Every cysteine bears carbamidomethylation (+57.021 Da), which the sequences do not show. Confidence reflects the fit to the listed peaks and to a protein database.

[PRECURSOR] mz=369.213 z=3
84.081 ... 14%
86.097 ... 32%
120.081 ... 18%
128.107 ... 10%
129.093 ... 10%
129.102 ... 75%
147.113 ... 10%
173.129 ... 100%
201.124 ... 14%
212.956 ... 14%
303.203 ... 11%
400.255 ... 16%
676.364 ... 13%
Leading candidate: SITKEFPGVK 99%
Modifications: none
Chemical formula: C51H84N12O15
Calculated monoisotopic mass: 1104.6179 Da
Precursor neutral mass: 1104.617 Da
Assigned peaks:
a2: 173.129
y1-H2O: 129.102
imm(L/I): 86.097
imm(F): 120.081
y4: 400.255
imm(K-NH3): 84.081
b2: 201.124
y6: 676.364
y3: 303.203
y1: 147.113

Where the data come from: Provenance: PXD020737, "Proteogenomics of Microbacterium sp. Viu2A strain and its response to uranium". Derived from Microbacterium sp. Sample conditions: strain: Viu2A. Cleavage enzyme: trypsin. Recorded on Q Exactive HF.